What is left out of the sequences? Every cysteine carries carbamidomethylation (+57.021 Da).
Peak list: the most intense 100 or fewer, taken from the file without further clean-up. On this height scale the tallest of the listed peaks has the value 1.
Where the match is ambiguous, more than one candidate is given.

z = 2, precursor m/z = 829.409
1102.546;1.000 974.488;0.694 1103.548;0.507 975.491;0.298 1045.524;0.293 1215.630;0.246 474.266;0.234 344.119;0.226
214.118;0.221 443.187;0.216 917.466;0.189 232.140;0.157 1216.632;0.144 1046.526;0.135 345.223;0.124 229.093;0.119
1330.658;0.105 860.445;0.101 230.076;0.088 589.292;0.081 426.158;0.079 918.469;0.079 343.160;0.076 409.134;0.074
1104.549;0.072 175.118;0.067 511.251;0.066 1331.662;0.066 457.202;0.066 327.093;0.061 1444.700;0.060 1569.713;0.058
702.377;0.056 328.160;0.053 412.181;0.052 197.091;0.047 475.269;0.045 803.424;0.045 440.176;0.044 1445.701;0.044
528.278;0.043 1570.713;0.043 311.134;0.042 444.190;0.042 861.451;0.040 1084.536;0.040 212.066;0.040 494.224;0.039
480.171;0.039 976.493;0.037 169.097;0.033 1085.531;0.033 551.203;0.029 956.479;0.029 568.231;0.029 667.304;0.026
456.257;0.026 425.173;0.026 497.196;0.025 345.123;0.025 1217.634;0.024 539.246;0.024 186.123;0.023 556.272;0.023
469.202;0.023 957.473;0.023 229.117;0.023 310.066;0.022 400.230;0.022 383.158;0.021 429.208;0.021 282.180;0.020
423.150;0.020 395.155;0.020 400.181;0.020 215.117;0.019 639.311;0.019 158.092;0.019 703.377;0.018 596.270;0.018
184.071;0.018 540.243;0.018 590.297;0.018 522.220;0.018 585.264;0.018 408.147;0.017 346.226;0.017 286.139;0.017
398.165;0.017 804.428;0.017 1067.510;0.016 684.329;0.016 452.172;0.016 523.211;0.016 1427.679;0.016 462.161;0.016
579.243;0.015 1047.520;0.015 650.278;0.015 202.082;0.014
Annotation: 158.092 is y1-NH3 | 175.118 is y1 | 186.123 is a2 | 197.091 is b2-NH3 | 202.082 is int ND-CO | 214.118 is b2 | 229.093 is int NN | 229.117 is int DL | 230.076 is int ND | 232.140 is y2 | 286.139 is int DLG | 311.134 is b3-NH3 | 328.160 is b3 | 343.160 is int NDL | 344.119 is int NND | 345.123 is int NND isotope | 345.223 is y3 | 346.226 is y3 isotope | 400.181 is int NDLG | 425.173 is b4-H2O | 426.158 is b4-NH3 | 443.187 is b4 | 444.190 is b4 isotope | 456.257 is y4-H2O | 457.202 is int NNDL | 474.266 is y4 | 475.269 is y4 isotope | 528.278 is a5 | 539.246 is b5-NH3 | 556.272 is b5 | 589.292 is y5 | 590.297 is y5 isotope | 596.270 is b6-NH3 | 667.304 is b7-NH3 | 684.329 is b7 | 702.377 is y6 | 703.377 is y6 isotope | 803.424 is y7 | 804.428 is y7 isotope | 860.445 is y8 | 861.451 is y8 isotope | 917.466 is y9 | 918.469 is y9 isotope | 956.479 is y10-H2O | 974.488 is y10 | 975.491 is y10 isotope | 976.493 is y10 2nd isotope | 1045.524 is y11 | 1046.526 is y11 isotope | 1084.536 is y12-H2O | 1085.531 is y12-H2O isotope | 1102.546 is y12 | 1103.548 is y12 isotope | 1104.549 is y12 2nd isotope | 1215.630 is y13 | 1216.632 is y13 isotope | 1217.634 is y13 2nd isotope | 1330.658 is y14 | 1331.662 is y14 isotope | 1427.679 is y15-NH3 | 1444.700 is y15 | 1445.701 is y15 isotope
Hits:
#1 VNNDLGAGGGTLDEIGR (99%)
PTMs: none; Chemical formula: C67H112N22O27; Calculated monoisotopic mass: 1656.8067 Da; Intensity explained: 86%; Bond coverage: 15 of 16; Protein: Outer membrane protein, putative (SPO2133, Q5LRJ4); Location: 81-97; Species: Ruegeria pomeroyi; Observed mass: 1656.803 Da

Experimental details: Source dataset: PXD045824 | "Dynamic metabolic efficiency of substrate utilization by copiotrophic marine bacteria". The study covers Alteromonas macleodii and Ruegeria pomeroyi DSS-3. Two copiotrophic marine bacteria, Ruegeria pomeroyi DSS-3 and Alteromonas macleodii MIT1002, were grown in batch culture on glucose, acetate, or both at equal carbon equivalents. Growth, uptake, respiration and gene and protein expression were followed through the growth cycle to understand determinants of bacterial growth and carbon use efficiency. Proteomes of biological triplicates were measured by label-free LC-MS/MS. The sample: strain: DSS-3; material: cells; medium: acetate. Digested with trypsin. What were the spectra measured on? Orbitrap Fusion.